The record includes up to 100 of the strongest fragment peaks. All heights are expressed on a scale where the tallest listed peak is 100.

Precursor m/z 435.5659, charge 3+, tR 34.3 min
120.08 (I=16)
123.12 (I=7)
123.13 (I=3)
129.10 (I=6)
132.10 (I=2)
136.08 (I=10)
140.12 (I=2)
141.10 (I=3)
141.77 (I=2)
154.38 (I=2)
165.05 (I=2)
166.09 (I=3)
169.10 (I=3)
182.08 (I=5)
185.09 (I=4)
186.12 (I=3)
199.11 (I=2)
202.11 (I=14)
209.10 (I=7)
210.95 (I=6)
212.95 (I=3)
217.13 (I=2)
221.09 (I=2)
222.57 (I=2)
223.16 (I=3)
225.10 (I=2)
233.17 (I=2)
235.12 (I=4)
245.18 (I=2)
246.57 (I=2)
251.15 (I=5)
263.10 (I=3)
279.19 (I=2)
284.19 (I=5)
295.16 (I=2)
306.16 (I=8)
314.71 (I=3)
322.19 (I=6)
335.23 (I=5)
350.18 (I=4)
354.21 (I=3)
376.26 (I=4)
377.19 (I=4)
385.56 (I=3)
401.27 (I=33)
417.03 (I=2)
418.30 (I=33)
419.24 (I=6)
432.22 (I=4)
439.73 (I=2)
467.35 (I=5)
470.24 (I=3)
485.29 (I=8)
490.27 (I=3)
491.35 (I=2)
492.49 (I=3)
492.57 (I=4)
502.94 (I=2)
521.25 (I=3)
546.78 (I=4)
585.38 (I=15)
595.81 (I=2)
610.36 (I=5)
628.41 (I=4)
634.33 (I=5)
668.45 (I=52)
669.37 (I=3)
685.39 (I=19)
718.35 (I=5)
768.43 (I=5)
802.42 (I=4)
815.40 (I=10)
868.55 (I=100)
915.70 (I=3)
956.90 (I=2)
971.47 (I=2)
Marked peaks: 182.08 is y1 +Y; 295.16 is y2 +L; 432.22 is y3 +H; 718.35 is y6 +SQA; 815.40 is y7 +P; 169.10 is b2 +AP; 377.19 is b4 +AH; 490.27 is b5 +L; 802.42 is b8 +PSQ; 141.10 is a2; 136.08 is immonium Y
Best candidate: APAHLPSQAHLY
Confidence: high, 90%
Molecular formula: C60H89N17O16
Precursor mass error: +6.5 ppm
Matched intensity: 10%
Backbone bonds with an ion: 8 of 11
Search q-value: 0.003
Organism: Homo sapiens
Neutral mass: 1303.676 Da

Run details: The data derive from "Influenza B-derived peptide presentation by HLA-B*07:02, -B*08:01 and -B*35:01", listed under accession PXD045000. The sample is from Homo sapiens. Sample conditions: strain: C1R.B*35:01; material: B-lymphoblastoid cells; genotype: transfected with HLA-B*35:01; treatment: uninfected; extract: HLA class I peptides immunopurified with W6/32 antibody; fraction: pool 5. No protease was used to prepare these peptides. Acquisition was done on Q Exactive.